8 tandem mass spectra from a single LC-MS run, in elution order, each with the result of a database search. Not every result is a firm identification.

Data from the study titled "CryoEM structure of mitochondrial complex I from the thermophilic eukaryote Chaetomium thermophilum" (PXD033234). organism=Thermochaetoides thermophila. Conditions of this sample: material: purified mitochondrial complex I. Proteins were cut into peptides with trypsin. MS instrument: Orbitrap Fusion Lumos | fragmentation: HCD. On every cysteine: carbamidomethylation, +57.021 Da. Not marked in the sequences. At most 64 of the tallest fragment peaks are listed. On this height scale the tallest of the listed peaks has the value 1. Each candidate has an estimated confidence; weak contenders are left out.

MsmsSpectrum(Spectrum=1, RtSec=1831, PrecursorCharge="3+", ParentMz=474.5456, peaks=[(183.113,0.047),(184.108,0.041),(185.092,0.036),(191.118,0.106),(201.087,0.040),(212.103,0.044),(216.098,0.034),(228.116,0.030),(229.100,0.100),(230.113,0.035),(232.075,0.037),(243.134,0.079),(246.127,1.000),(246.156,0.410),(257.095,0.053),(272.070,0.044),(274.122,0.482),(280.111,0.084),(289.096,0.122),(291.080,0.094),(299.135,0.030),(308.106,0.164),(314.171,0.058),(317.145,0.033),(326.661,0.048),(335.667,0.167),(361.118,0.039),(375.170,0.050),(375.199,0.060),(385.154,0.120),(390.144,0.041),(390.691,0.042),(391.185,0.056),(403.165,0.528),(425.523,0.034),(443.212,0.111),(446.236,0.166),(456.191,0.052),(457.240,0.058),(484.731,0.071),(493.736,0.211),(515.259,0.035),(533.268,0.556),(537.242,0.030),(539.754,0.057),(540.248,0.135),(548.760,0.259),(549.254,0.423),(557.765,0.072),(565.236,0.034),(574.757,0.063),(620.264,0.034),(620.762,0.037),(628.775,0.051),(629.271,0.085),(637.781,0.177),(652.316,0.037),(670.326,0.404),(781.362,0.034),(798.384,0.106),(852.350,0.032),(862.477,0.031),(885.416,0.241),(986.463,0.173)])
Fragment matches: int AE 201.087, int QT-H2O 212.103, int SQ 216.098, int QT 230.113, y2+ 246.156, a2+ 280.111, int CQ 289.096, int QTS-H2O 299.135, b2+ 308.106, int QTS 317.145, y6-H2O++ 326.661, y6++ 335.667, y3+ 375.199, int CQT 390.144, y7-H2O++ 390.691, y7-NH3++ 391.185, y11+++ 425.523, y8++ 443.212, y4+ 446.236, y9-H2O++ 484.731, y9++ 493.736, y5-H2O+ 515.259, y5+ 533.268, y10-H2O++ 548.760, y10-NH3++ 549.254, y10++ 557.765, y11-H2O++ 628.775, y11-NH3++ 629.271, y11++ 637.781, y6-H2O+ 652.316, y6+ 670.326, y7-NH3+ 781.362, y7+ 798.384, y8+ 885.416, y9+ 986.463
Top candidate: FCQTSQHSAEAR, near certain
Share of listed intensity explained: 57% | Termini: one end was not made by the enzyme

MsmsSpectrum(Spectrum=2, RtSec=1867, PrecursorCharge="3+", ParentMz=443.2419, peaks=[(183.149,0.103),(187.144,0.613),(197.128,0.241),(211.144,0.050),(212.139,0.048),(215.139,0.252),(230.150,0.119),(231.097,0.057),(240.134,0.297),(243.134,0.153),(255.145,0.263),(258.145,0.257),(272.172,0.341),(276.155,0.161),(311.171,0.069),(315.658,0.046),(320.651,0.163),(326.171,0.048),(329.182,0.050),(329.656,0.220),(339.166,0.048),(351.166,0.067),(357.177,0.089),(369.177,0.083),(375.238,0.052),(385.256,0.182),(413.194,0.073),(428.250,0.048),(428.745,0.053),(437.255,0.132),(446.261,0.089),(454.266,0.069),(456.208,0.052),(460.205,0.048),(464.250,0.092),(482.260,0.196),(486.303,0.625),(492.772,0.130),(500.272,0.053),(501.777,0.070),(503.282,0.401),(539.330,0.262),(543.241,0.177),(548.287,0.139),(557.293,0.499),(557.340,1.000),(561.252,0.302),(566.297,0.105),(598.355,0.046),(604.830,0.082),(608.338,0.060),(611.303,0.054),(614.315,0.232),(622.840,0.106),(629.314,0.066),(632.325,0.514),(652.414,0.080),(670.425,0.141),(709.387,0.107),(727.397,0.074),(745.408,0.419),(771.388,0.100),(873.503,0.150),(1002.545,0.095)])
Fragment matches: a2+ 187.144, b2-H2O+ 197.128, b2+ 215.139, int IE 243.134, y2-H2O+ 258.145, y2+ 276.155, b3+ 326.171, int E[-18.0106]EK-H2O 351.166, int IEGG 357.177, int E[-18.0106]EK 369.177, y4-H2O+ 428.250, y8-NH3++ 428.745, y8++ 437.255, y4+ 446.261, int LE[-18.0106]EK 482.260, y9-H2O++ 492.772, int EKIE 500.272, y9++ 501.777, y5+ 503.282, y10-H2O++ 548.287, y10++ 557.293, y11-H2O++ 604.830, y6-H2O+ 614.315, y6+ 632.325, y7-H2O+ 727.397, y7+ 745.408, y8+ 873.503, y9+ 1002.545
Top candidate: TLE[-18.0106]EKIEGGLEK, toss-up; or T[-18.0106]LEEKIEGGLEK, long shot; or TLEE[-18.0106]KIEGGLEK, long shot
Too few site-determining ions to place the modification firmly.

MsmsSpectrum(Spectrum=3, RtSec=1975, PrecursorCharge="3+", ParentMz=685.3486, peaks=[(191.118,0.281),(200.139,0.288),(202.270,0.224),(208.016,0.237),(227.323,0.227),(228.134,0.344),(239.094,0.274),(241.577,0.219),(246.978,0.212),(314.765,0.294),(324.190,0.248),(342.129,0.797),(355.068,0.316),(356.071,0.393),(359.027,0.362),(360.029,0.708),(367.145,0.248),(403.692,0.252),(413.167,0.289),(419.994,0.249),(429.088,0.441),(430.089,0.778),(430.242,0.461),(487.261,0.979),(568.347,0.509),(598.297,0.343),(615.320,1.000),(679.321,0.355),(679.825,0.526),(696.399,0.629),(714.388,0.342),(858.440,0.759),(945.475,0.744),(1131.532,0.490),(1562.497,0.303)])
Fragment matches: a2+ 200.139, b2+ 228.134, b3-NH3+ 324.190, int PED 342.129, int PEDA 413.167, y4+ 430.242, y5+ 487.261, b6+ 568.347, y6-NH3+ 598.297, y6+ 615.320, y14++ 679.321, y14++ M+1 679.825, b7+ 696.399, y7+ 714.388, y9+ 858.440, y10+ 945.475, y12+ 1131.532
Top candidate: QVLAGVQPEDASGSVQGPTGR selected as M+1, near certain
Share of listed intensity explained: 60%

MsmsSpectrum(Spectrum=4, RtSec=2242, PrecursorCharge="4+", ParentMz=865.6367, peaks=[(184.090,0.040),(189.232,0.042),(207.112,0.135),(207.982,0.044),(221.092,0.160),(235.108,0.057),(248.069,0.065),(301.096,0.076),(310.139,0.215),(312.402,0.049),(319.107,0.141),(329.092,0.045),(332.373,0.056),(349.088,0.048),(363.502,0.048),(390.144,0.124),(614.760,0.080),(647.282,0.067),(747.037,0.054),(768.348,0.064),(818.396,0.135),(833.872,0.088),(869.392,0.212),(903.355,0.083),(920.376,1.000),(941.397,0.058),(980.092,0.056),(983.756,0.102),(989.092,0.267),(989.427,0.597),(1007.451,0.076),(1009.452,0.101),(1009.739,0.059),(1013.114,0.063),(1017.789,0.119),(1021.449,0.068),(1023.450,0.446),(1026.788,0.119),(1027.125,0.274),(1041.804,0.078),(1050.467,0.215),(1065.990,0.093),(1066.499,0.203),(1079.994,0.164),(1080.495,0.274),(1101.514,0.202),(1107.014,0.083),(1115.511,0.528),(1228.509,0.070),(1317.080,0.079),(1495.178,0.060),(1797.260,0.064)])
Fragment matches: b2+ 248.069, b3-H2O+ 301.096, y3+ 310.139, b3+ 319.107, b4+ 390.144, b6+ 647.282, b14++ 768.348, b15++ 833.872, b16++ 869.392, b9-NH3+ 903.355, b9+ 920.376, b27+++ 989.092, b27+++ M+1 989.427, b28+++ 1026.788, b28+++ M+1 1027.125, b29+++ 1050.467
Top candidate: CSAAKETGDPRTNFMAPGMEEDRPMGQIAYGA selected as M+1, very likely
Share of listed intensity explained: 47%

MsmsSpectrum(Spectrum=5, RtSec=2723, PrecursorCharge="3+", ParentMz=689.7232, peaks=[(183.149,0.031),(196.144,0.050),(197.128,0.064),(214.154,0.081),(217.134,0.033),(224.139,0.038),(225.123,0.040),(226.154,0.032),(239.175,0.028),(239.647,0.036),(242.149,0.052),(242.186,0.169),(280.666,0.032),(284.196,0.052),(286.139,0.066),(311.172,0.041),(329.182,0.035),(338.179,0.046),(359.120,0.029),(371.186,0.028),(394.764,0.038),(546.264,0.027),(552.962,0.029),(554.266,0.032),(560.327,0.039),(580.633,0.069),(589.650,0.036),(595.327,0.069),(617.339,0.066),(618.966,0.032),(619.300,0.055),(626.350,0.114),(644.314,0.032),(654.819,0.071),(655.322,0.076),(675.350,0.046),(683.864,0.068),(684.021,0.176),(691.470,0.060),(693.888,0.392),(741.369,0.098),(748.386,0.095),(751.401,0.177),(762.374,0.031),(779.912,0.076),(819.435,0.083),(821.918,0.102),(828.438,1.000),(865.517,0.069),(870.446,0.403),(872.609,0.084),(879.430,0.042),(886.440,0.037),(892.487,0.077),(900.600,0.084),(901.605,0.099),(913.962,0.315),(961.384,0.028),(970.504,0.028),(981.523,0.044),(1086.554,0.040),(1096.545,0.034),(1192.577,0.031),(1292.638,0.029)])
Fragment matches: y4++ 280.666, b3+ 284.196, int N[+0.9840]GL 286.139, y5++ 338.179, int DDQ 359.120, y4+ 560.327, y16+++ 595.327, y5+ 675.350, y12++ 693.888, y13++ 751.401, y14++ 779.912, y15-H2O++ 819.435, y15++ 828.438, y7-NH3+ 886.440, y16++ 892.487, y9-NH3+ 1086.554
Top candidate: GLLKPGN[+0.9840]GLLSILDDQTRR, very likely
Share of listed intensity explained: 40%

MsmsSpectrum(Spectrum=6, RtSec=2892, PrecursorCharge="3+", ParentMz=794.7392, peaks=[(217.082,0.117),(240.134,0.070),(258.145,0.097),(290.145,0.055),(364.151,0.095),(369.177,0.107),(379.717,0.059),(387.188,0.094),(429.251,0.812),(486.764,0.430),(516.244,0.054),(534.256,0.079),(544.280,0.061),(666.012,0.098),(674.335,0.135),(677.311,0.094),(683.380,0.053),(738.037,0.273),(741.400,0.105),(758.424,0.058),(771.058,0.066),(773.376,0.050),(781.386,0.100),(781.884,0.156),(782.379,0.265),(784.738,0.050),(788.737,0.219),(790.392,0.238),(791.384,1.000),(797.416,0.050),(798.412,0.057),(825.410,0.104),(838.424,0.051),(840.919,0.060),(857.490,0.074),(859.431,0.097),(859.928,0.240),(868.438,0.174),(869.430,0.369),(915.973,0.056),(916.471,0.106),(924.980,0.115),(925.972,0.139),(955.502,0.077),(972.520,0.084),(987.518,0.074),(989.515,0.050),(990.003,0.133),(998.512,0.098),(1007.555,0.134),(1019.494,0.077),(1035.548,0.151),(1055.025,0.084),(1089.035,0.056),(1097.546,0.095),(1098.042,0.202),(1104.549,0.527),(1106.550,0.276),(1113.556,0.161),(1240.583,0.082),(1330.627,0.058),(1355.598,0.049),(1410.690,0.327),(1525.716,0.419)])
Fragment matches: no ion series assigned
Top candidate: unassigned

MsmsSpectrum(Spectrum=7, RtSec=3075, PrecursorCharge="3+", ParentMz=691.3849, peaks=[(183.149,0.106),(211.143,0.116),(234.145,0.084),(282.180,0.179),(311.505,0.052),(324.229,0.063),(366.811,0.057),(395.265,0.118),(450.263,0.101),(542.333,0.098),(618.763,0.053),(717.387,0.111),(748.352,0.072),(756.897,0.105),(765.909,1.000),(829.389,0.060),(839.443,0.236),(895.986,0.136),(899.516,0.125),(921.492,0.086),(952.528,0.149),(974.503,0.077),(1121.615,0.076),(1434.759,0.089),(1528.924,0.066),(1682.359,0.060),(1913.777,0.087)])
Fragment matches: int PL-CO 183.149, int PL 211.143, y2+ 234.145, b3+ 282.180, int PLL 324.229, b4+ 395.265, b5+ 542.333, y14++ 717.387, y15-H2O++ 756.897, y15++ 765.909, y16++ 839.443, y17++ 895.986, y9+ 921.492, y18++ 952.528, y11+ 1121.615
Top candidate: APLLFPPSQLSPAEALALSK with a sodium ion in place of a proton (+21.982 Da); the site is not settled, toss-up

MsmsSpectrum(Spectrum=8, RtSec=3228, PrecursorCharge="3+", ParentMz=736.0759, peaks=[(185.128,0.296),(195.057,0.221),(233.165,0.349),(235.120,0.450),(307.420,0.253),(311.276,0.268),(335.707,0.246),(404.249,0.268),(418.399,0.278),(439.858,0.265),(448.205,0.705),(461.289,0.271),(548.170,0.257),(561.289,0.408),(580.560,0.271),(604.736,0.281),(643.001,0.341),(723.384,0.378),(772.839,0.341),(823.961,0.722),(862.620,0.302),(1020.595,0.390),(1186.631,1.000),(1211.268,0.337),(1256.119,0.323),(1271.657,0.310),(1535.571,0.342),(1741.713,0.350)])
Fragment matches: b2+ 185.128, y4+ 448.205, int PHLL 461.289, y5+ 561.289, y15++ 823.961, b9+ 1020.595, y11+ 1186.631
Top candidate: AIFLDPHLLPTLTNVLN[+0.9840]DAK, likely